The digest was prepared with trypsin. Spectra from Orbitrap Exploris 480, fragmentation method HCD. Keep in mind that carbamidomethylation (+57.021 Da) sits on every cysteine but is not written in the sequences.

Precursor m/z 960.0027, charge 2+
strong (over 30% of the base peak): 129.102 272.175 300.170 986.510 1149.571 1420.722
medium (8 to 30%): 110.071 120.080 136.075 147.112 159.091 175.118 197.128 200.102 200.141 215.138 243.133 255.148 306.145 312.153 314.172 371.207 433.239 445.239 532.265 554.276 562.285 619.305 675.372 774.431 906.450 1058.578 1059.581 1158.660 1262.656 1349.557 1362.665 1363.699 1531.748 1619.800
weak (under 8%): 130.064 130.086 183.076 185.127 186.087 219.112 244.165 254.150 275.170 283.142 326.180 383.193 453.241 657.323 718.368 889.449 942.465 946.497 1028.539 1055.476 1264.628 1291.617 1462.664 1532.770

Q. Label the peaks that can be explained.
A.
129.102	y1-H2O
130.086	y1-NH3
136.075	immonium Y
147.112	y1
159.091	immonium W
185.127	int LA
186.087	int QG
197.128	int TI-H2O
200.102	int AQ
215.138	int TI
243.133	int IE
272.175	a2
275.170	y3
300.170	b2
312.153	int PDV
371.207	b3
433.239	y5
445.239	y9²⁺
554.276	int PDVIE
562.285	y6
657.323	b6
675.372	y7
774.431	y8
889.449	y9
986.510	y10
1149.571	y11
1262.656	y12
1363.699	y13
1420.722	y14
1531.748	y15-NH3
1619.800	y16

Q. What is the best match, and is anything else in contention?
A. WLAQGTIYPDVIESAGAK
Estimated probability: 0.99
Runners-up: nothing close

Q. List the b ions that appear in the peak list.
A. b2, b3 and b6.

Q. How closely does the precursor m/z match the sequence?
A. theoretical_mz=959.9991; error=+3.8 ppm.

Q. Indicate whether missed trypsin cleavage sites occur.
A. Zero.

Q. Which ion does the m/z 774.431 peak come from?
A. The identity of the m/z 774.431 peak is y8: the last 8 residues (VIESAGAK), charge 1+.